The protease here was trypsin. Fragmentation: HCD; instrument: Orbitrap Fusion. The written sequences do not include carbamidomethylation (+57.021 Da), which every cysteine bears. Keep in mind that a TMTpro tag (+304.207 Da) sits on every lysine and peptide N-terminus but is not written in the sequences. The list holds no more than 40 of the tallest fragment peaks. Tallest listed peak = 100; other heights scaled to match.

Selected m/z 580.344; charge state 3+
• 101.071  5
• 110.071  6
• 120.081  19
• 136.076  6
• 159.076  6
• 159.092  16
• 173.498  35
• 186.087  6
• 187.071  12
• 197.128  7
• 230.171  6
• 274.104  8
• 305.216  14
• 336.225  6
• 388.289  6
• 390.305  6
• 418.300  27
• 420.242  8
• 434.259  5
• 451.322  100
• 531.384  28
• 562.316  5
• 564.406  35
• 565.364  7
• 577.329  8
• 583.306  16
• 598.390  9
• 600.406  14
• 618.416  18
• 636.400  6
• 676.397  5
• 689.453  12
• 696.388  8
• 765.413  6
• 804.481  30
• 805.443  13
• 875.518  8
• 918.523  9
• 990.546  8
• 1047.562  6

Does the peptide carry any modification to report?
The answer is no.

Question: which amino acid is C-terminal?
Residue: lysine (K).

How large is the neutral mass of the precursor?
The m/z less the proton mass (1.00728), all multiplied by 3, is 1738.010 Da.

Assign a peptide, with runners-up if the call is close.
LLSADADGQIK
Est. probability: 99%

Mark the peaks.
101.071: imm. Q | 159.076: internal SA | 186.087: internal GQ | 187.071: internal AD | 274.104: internal SAD | 305.216: intact tag | 390.305: a1 | 418.300: b1 | 451.322: y1 | 531.384: b2 | 564.406: y2 | 600.406: b3-H2O | 618.416: b3 | 689.453: b4 | 804.481: b5 | 875.518: b6 | 918.523: y6-NH3 | 990.546: b7 | 1047.562: b8
Probable second peptide in the scan: GASGVELWANK, charge 3, m/z 580.67; its peaks: 565.364: y2 | 577.329: b4 | 636.400: y3 | 676.397: b5 | 805.443: b6